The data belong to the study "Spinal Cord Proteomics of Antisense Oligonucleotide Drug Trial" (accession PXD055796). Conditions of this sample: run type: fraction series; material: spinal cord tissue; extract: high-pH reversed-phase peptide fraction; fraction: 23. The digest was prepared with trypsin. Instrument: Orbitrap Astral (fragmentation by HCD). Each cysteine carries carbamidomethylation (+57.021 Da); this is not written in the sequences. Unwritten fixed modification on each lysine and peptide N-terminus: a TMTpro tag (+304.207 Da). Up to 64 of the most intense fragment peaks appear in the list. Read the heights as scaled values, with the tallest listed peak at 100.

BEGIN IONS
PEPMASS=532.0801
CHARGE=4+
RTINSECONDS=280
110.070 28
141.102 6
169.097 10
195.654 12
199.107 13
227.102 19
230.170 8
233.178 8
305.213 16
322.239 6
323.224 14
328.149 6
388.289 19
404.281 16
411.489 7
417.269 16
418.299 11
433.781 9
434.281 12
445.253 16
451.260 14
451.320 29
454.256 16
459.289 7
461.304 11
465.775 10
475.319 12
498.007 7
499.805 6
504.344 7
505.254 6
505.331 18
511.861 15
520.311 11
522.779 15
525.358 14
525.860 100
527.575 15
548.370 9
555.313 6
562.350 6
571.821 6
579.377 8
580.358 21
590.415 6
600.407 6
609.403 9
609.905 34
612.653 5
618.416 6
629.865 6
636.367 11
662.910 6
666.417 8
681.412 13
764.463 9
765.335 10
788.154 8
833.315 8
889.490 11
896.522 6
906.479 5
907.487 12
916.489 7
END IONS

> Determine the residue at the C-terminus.
Lysine, written K.

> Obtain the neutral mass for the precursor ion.
The expression (m/z − 1.00728) × 4 evaluates to 2124.291 Da.

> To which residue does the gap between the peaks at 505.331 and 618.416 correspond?
That is a gap of 113.085, so it matches leucine or isoleucine (L/I) (residue mass 113.084).

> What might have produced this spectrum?
VTIKPAPETEK, probability 99%

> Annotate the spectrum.
tag ion	305.213
internal-PET	328.149
b1	404.281
y5-18(2+)	445.253
y1	451.320
y5(2+)	454.256
b2	505.331
b4(2+)	525.860
parent-18(4+)	527.575
y2-18	562.350
y2	580.358
a3	590.415
b3-18	600.407
b6(2+)	609.905
b3	618.416
y3	681.412
b9-18(2+)	764.463
y5-18	889.490

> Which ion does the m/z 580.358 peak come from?
You are looking at y2 at m/z 580.358, which corresponds to the last 2 residues (EK), charge 1+.

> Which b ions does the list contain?
b1, b2, b3, b4 and b6.

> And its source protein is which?
Complement C3 (C3, P01024), residues 1365 to 1375.

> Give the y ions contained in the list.
y1, y2, y3 and y5.